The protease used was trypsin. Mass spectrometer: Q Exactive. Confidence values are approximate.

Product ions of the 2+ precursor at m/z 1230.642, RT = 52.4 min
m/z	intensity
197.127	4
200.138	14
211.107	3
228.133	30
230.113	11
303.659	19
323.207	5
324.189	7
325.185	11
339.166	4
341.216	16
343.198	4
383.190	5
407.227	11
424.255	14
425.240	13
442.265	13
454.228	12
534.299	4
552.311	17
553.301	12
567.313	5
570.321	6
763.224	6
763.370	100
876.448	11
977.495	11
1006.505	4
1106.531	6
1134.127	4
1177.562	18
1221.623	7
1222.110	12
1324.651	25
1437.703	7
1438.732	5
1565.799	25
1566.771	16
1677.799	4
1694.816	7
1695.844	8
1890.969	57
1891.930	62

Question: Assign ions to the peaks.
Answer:
mz,ion
197.13,int. PV
200.14,a2
211.11,b2-NH3
228.13,b2
230.11,int. TQ
323.21,b3-H2O
324.19,b3-NH3
325.19,int. QPV
341.22,b3
343.20,int. LTQ
383.19,int. PVEG
424.26,b4-H2O
425.24,b4-NH3
442.27,b4
454.23,int. QPVE
552.31,b5-H2O
553.30,b5-NH3
567.31,int. PVEGAI
570.32,b5
763.37,y6
876.45,y7
977.50,y8
1006.51,b10-NH3
1106.53,y9
1177.56,y10
1221.62,p-H2O++
1222.11,p-NH3++
1324.65,y11
1437.70,y12
1565.80,y14
1677.80,y15-NH3
1694.82,y15
1890.97,y17

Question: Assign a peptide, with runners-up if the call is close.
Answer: QVLTQPVEGAIFAETIPFNETR [0.99]

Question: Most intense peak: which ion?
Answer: m/z 763.370 is due to y6, that is, the last 6 residues (PFNETR), charge 1+.

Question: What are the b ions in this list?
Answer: b2, b3, b4 and b5.